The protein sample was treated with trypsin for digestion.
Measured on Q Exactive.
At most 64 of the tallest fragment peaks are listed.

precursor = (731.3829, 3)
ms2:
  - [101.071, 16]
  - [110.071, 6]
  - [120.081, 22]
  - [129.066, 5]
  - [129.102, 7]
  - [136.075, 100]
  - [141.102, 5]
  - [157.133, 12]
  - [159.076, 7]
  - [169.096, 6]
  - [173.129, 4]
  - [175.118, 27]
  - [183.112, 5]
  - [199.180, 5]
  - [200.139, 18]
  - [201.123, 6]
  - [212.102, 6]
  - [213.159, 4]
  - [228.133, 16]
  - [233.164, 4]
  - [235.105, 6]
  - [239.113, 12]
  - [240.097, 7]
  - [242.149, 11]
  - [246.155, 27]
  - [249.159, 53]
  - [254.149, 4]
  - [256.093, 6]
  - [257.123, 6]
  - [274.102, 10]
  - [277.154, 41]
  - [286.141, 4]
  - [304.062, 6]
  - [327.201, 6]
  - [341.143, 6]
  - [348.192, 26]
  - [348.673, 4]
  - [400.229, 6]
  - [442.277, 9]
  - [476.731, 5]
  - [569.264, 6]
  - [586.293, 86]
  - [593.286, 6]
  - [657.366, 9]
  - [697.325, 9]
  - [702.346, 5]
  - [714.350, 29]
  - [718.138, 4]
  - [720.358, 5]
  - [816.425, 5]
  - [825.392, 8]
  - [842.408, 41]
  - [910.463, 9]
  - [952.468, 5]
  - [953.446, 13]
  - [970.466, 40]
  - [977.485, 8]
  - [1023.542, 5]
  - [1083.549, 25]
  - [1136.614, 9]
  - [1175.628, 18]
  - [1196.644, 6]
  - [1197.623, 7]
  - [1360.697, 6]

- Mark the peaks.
  101.071 is immonium Q, 136.075 is immonium Y, 159.076 is internal SA, 173.129 is internal LS-CO, 175.118 is y1, 183.112 is internal LS-H2O, 201.123 is internal LS, 212.102 is internal PN, 235.105 is internal YA, 242.149 is internal LQ, 246.155 is y2, 249.159 is a2, 256.093 is internal SAD-H2O, 257.123 is internal QQ, 274.102 is internal SAD, 277.154 is b2, 286.141 is internal ADV, 341.143 is internal PNE, 348.192 is b3, 348.673 is y6-H2O++, 476.731 is y8-H2O++, 569.264 is y5-NH3, 586.293 is y5, 697.325 is y6-NH3, 714.350 is y6, 842.408 is y7, 953.446 is y8-NH3, 970.466 is y8, 1083.549 is y9, 1196.644 is y10

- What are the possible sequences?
  LYALSADVYLLQQQPNEAR
P(correct): 99%
Lower-ranked matches: none

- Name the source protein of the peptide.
  Tetratricopeptide repeat protein (HMPREF9195_00379, A0AA87TFL0, Treponema medium), residues 112 to 130.

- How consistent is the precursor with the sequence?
  Computed m/z 731.3831, giving -0.2 ppm error.

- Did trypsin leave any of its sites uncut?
  No site was missed.